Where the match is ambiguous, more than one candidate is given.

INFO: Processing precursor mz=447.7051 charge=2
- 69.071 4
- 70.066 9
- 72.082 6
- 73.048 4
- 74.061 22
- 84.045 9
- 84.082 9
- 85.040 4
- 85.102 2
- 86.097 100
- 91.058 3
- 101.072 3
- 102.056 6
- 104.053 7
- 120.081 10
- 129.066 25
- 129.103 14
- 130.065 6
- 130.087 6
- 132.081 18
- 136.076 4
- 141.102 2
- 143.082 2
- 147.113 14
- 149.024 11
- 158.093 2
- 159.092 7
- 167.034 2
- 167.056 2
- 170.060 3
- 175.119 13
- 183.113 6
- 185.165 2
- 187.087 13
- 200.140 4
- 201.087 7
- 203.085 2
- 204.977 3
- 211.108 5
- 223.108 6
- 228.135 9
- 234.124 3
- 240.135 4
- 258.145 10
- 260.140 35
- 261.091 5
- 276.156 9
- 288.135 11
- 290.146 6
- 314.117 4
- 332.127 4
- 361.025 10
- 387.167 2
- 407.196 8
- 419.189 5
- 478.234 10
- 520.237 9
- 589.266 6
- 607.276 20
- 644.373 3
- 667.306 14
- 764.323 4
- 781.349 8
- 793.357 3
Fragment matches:
147.113 → y1
276.156 → y2
407.196 → y3
478.234 → y4
607.276 → y5
793.357 → y6
288.135 → b2
129.103 → y1-H2O
130.087 → y1-NH3
258.145 → y2-H2O
589.266 → y5-H2O
74.061 → a1
260.140 → a2
314.117 → int EAM-H2O
332.127 → int EAM
387.167 → int WEA
84.045 → immonium E-H2O
84.082 → immonium K-NH3
102.056 → immonium E
104.053 → immonium M
159.092 → immonium W
ID: TWEAMEK (almost certain)
Share of listed intensity explained: 37%; Bond coverage: 6 of 6; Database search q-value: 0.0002

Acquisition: Protein cleavage by trypsin. Recorded on Q Exactive.